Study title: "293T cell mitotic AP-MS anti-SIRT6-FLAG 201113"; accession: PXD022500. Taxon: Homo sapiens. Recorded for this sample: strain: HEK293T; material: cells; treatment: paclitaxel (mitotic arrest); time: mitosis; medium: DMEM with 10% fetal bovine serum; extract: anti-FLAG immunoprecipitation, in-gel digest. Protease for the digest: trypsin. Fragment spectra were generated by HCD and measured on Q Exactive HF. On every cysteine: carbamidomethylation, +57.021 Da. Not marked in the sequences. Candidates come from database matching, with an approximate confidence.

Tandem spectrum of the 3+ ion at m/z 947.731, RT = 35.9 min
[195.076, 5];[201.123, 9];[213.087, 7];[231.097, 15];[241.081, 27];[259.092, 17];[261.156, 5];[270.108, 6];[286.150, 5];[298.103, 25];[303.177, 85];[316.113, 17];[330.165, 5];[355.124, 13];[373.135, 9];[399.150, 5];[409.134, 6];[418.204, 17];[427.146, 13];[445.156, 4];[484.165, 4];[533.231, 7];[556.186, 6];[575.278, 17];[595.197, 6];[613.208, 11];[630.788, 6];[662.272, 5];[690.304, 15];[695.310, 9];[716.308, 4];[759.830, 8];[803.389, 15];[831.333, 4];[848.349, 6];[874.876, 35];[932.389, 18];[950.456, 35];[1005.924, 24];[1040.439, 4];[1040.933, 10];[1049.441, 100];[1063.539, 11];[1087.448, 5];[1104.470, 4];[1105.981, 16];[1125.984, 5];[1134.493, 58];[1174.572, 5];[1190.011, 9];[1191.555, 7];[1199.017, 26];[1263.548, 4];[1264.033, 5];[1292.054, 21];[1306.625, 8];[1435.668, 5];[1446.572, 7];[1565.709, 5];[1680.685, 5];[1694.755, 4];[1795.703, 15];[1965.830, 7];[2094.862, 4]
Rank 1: EEGEEGISFDTEEERQQWEDDQR [near certain]
PTMs: none
Elemental formula: C116H169N33O51
Bond coverage: 18 of 22
Order taken from the database: T11-E12, Q22-R23
Annotated peaks:
[195.076, 5] ?;[201.123, 9] int. IS;[213.087, 7] ?;[231.097, 15] a2;[241.081, 27] b2-H2O;[259.092, 17] b2;[261.156, 5] ?;[270.108, 6] ?;[286.150, 5] y2-NH3;[298.103, 25] b3-H2O;[303.177, 85] y2;[316.113, 17] b3;[330.165, 5] ?;[355.124, 13] ?;[373.135, 9] int. GEEG;[399.150, 5] ?;[409.134, 6] ?;[418.204, 17] y3;[427.146, 13] b4-H2O;[445.156, 4] b4;[484.165, 4] ?;[533.231, 7] y4;[556.186, 6] b5-H2O;[575.278, 17] ?;[595.197, 6] ?;[613.208, 11] b6-H2O;[630.788, 6] y9++;[662.272, 5] y5;[690.304, 15] ?;[695.310, 9] y10++;[716.308, 4] ?;[759.830, 8] y11++;[803.389, 15] ?;[831.333, 4] b8;[848.349, 6] y6;[874.876, 35] y13++;[932.389, 18] y14++;[950.456, 35] ?;[1005.924, 24] y15++;[1040.439, 4] y16-H2O++;[1040.933, 10] y16-NH3++;[1049.441, 100] y16++;[1063.539, 11] ?;[1087.448, 5] y8-NH3;[1104.470, 4] y8;[1105.981, 16] y17++;[1125.984, 5] y18-NH3++;[1134.493, 58] y18++;[1174.572, 5] ?;[1190.011, 9] y19-H2O++;[1191.555, 7] ?;[1199.017, 26] y19++;[1263.548, 4] ?;[1264.033, 5] ?;[1292.054, 21] y21++;[1306.625, 8] ?;[1435.668, 5] ?;[1446.572, 7] ?;[1565.709, 5] ?;[1680.685, 5] ?;[1694.755, 4] ?;[1795.703, 15] ?;[1965.830, 7] ?;[2094.862, 4] ?